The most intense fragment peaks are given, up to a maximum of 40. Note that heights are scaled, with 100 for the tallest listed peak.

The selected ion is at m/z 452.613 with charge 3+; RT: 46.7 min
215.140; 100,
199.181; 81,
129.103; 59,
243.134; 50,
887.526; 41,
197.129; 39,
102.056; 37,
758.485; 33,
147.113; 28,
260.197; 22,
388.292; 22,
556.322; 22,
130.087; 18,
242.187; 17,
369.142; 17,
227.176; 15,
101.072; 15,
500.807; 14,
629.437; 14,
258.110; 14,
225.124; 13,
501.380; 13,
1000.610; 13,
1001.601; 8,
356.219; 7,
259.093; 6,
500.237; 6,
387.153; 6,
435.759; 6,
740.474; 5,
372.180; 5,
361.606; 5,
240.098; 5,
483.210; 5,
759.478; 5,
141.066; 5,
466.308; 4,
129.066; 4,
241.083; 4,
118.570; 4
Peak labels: 147.113: y1 | 260.197: y2 | 388.292: y3 | 501.380: y4 | 629.437: y5 | 758.485: y6 | 887.526: y7 | 1000.610: y8 | 500.807: y8(2+) | 227.176: b2 | 356.219: b3 | 129.103: y1-H2O | 130.087: y1-NH3 | 242.187: y2-H2O | 740.474: y6-H2O | 556.322: y9-H2O(2+) | 199.181: a2 | 215.140: internal LE-CO | 225.124: internal LE-H2O | 240.098: internal EQ-H2O | 241.083: internal EE-H2O | 243.134: internal LE | 258.110: internal EQ | 259.093: internal EE | 369.142: internal EEQ-H2O | 372.180: internal ELE | 387.153: internal EEQ | 500.237: internal LEEQ | 101.072: immonium Q | 102.056: immonium E
Potential peptides:
#1 ILELEEQLKLK (high, 99%)
Chemical formula: C62H110N14O19
Intensity explained: 89%

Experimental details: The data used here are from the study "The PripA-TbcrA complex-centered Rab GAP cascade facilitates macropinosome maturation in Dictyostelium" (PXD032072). Sample organism: Dictyostelium discoideum. Digestion enzyme: trypsin. The measurements used Q Exactive as the mass spectrometer and HCD for fragmentation.